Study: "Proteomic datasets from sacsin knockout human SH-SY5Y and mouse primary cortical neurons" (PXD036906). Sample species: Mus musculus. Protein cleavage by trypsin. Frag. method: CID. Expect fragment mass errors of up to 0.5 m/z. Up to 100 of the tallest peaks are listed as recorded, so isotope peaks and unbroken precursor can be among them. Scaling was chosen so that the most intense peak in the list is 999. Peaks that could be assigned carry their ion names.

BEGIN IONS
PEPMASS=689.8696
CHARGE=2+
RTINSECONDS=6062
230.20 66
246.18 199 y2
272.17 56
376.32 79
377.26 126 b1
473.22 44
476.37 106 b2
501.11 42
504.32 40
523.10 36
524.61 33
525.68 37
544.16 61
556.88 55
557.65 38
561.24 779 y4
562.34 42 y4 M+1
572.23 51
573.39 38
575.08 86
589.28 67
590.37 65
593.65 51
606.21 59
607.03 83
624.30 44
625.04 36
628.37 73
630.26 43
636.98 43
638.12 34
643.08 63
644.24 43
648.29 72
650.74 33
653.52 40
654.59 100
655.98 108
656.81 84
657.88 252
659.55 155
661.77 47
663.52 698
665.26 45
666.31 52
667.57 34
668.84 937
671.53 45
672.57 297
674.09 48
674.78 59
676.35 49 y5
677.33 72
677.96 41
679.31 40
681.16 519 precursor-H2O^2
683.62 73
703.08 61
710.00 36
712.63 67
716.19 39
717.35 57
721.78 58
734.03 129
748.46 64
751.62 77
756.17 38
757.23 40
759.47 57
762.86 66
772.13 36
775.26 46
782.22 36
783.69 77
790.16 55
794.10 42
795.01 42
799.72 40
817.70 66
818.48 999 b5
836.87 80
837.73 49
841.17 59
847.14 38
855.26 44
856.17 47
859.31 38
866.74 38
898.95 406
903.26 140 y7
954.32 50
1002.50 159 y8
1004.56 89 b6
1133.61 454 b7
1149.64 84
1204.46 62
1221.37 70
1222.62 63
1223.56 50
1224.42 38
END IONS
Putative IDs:
#1 (tmt)-FVLNDWEAR (confidence 99%)
Molecular formula: C61[13C]4H96N15[15N]O17 | Calculated monoisotopic mass: 1377.7244 Da | Precursor mass error: +0.2 ppm | Explained intensity: 34% | Neutral mass: 1377.725 Da | Order not fixed by the main ion series: L3-N4, A8-R9